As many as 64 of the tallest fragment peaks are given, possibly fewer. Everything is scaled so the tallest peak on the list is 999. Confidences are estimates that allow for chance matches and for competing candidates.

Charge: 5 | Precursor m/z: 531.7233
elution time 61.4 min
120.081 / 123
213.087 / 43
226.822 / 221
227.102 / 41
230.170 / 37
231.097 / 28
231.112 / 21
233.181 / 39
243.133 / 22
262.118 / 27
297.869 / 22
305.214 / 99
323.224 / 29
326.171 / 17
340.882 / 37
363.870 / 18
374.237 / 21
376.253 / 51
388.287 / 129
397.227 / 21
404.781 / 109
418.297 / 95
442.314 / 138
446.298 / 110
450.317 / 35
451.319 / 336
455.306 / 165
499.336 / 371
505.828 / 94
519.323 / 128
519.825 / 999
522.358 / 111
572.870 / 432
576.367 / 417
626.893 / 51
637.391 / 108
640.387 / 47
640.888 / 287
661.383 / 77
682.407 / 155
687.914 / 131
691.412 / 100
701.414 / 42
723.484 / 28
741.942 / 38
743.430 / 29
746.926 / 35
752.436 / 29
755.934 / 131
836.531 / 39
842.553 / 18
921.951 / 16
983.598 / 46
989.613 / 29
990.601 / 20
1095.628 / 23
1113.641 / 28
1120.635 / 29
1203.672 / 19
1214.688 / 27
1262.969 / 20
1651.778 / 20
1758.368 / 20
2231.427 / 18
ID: (tmtpro)-AK(tmtpro)TELETEFNK(tmtpro)K(tmtpro)
Reliability: firm, 99%
Chemical formula: C95[13C]28H204N20[15N]8O34
Error: +0.2 ppm
Intensity explained: 72%
Bond coverage: 11 of 11
From protein: OmpH protein (ompH, Q6MMX8)
Residues: 41-52
Taxon: Bdellovibrio bacteriovorus
Identified fragments: [(120.081, "imm F"), (213.087, "int. TE-H2O"), (231.097, "int. TE"), (243.133, "int. EL"), (262.118, "int. FN"), (305.214, "intact tag"), (376.253, "b1+"), (404.781, "b2++"), (442.314, "y2++"), (446.298, "b3-H2O++"), (451.319, "y1+"), (455.306, "b3++"), (499.336, "y3++"), (519.825, "b4++"), (572.870, "y4++"), (576.367, "b5++"), (637.391, "y5++"), (640.888, "b6++"), (682.407, "b7-H2O++"), (687.914, "y6++"), (691.412, "b7++"), (743.430, "y7-H2O++"), (746.926, "b8-H2O++"), (752.436, "y7++"), (755.934, "b8++")]

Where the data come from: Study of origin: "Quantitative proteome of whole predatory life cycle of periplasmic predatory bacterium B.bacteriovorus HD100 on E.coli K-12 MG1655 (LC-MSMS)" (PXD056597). Organism(s): Bdellovibrio bacteriovorus HD100. Experimental condition: strain: HD100 and K-12 MG1655; material: cell pellet; genotype: wild type; medium: Ca/HEPES buffer. For digestion, trypsin was used. Measured on Orbitrap Fusion Lumos.